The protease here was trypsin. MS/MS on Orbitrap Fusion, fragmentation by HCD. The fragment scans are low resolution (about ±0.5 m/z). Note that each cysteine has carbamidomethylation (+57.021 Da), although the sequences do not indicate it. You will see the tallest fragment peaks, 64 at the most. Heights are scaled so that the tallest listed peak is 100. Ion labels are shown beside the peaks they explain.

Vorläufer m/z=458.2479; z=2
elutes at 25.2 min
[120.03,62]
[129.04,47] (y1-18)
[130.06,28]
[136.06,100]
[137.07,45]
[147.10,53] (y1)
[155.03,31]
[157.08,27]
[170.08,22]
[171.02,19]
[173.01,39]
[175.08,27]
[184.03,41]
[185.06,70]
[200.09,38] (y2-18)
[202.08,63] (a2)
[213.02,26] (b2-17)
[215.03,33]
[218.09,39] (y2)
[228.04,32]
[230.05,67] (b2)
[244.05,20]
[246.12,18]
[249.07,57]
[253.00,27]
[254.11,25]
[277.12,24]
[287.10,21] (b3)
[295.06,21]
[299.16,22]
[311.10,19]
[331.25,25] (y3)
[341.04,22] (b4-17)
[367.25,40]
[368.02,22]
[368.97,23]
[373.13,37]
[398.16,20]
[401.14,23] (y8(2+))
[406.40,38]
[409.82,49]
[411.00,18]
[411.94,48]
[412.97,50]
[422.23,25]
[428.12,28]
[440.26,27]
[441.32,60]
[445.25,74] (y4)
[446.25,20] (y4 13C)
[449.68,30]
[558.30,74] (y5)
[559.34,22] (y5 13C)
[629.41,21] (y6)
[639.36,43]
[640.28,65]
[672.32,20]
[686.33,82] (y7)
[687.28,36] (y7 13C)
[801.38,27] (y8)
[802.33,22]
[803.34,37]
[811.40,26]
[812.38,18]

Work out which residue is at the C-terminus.
Lysine [K].

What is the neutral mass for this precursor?
Subtract 1.00728 from the m/z and multiply the result by 2: 914.481 Da.

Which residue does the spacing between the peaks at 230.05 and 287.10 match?
Gap: 57.05 | Match: glycine (G) | Residue mass: 57.02

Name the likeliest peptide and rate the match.
NDGAINLAK
Confidence: 99%

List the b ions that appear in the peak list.
b2 and b3.